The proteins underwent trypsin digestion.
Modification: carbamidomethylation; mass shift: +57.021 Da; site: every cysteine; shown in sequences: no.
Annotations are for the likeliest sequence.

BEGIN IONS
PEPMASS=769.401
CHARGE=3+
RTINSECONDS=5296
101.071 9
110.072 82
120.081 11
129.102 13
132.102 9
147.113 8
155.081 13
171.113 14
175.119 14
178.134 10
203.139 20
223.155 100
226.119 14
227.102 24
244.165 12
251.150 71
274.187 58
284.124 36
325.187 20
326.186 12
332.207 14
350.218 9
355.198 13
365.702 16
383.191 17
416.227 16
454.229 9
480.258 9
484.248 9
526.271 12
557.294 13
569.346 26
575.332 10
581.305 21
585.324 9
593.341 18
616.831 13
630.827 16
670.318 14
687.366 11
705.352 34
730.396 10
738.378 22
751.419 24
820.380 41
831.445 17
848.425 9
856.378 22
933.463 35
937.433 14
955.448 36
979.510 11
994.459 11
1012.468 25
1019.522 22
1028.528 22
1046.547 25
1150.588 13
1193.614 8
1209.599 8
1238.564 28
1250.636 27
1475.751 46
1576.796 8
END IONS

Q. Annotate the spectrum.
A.
101.071,Imm-Q
110.072,Imm-H
120.081,Imm-F
175.119,y1
223.155,a2
226.119,int. PQ
251.150,b2
274.187,y2
332.207,b3-18
350.218,b3
365.702,b7(2+)
416.227,b8(2+)
557.294,b11(2+)
575.332,b6-18
593.341,b6
630.827,b12(2+)
687.366,b13(2+)
705.352,y6
730.396,b7
738.378,y13(2+)
820.380,y7
831.445,b8
848.425,y15-18(2+)
933.463,y8
1019.522,y19-18(2+)
1028.528,y19(2+)
1046.547,y9
1193.614,y10
1250.636,y11
1475.751,y13
1576.796,y14

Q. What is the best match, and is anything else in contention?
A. HIVATAHTPQGFLIDTSQDVR
Match probability: 99%
Looks chimeric with: VAQGQGEGEVGPEVAL (2+), giving y1 132.102, b2 171.113, y2 203.139, b5 484.248, y6 585.324, b7 670.318, b9 856.378, b10 955.448, b11 1012.468, b13 1238.564